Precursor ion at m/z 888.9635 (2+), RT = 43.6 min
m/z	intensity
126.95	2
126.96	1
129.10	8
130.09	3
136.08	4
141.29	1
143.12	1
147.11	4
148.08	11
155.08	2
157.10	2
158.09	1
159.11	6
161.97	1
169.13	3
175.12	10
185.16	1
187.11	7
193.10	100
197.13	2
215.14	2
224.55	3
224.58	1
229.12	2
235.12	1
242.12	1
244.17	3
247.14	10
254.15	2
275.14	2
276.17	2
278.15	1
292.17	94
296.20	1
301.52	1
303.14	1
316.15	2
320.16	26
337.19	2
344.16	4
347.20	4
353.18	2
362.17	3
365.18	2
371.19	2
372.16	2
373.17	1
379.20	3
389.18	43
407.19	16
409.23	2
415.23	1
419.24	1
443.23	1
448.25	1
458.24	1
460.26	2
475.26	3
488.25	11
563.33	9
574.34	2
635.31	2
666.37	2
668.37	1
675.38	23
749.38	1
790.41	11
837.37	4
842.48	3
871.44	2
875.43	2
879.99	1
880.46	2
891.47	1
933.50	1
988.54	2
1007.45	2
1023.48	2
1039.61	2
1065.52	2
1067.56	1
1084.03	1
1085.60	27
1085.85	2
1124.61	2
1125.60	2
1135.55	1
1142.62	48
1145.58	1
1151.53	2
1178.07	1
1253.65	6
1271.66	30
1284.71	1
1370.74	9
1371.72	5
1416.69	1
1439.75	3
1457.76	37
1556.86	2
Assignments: immonium Y at 136.08, int. GP at 155.08, y1-NH3 at 158.09, int. VS-CO at 159.11, int. PV-CO at 169.13, y1 at 175.12, int. VS at 187.11, a1 at 193.10, int. PV at 197.13, int. VE at 229.12, int. GPV at 254.15, y2 at 276.17, a2 at 292.17, int. PVV at 296.20, int. SVE at 316.15, b2 at 320.16, y3 at 347.20, int. SVEG at 373.17, a3 at 379.20, b3-H2O at 389.18, b3 at 407.19, y4 at 475.26, b4-H2O at 488.25, y5 at 574.34, b5 at 635.31, y6 at 675.38, y7 at 790.41, prec-NH3++ at 880.46, y9 at 988.54, y10 at 1085.60, y11-H2O at 1124.61, y11-NH3 at 1125.60, y11 at 1142.62, y12-H2O at 1253.65, y12 at 1271.66, y13 at 1370.74, y14-H2O at 1439.75, y14 at 1457.76
Peptide: (cam)-YVSVEGPVVDTVQATR
How sure: fair
Runners-up: none close
Neutral mass: 1775.912 Da

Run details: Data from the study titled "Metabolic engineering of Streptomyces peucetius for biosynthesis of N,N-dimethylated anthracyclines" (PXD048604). The biological material was derived from Streptomyces peucetius subsp. caesius. Proteins were digested with trypsin. The mass spectrometer used was Q Exactive HF, with HCD as the fragmentation method.